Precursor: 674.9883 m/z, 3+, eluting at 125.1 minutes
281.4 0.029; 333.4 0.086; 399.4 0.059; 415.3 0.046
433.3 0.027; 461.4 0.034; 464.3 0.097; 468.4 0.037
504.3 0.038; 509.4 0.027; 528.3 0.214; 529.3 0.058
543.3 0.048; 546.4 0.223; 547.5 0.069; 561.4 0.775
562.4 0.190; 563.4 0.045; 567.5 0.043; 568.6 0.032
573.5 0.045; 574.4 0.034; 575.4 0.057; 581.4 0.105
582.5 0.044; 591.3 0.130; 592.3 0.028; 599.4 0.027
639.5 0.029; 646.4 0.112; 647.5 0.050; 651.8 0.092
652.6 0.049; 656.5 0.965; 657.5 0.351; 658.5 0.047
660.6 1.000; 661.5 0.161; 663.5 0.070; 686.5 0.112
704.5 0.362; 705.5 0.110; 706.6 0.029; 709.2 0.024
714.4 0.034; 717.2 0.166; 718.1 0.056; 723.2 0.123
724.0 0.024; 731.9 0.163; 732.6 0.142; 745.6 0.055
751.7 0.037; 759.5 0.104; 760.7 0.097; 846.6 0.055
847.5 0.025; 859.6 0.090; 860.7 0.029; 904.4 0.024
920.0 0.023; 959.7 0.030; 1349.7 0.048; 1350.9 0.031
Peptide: TDC(pam)LSLPSFENAIPMGEK
Est. probability: 0.70
Ion assignments: 333.4 y3 | 464.3 y4 | 561.4 y5 | 281.4 y5++ | 745.6 y7 | 859.6 y8 | 660.6 y12++ | 717.2 y13++ | 504.3 b4 | 591.3 b5 | 704.5 b6 | 1349.7 b12 | 731.9 b13++ | 656.5 y6-H2O | 686.5 b6-H2O | 509.4 b9-H2O++ | 723.2 b13-H2O++ | 562.4 y5 M+1 | 592.3 b5 M+1 | 657.5 y6-H2O M+1 | 705.5 b6 M+1 | 860.7 y8 M+1

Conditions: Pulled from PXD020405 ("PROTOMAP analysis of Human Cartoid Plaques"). Material from Homo sapiens was analysed. Sample details: material: carotid atherosclerotic plaque tissue; clinical group: carotid atherosclerosis; method: SDS-PAGE in-gel tryptic digest, label-free LC-MS/MS; fraction: gel band 3. Digestion of the proteins employed trypsin. Fragmentation mode: CID. MS2 resolution: low (0.5 m/z tolerance).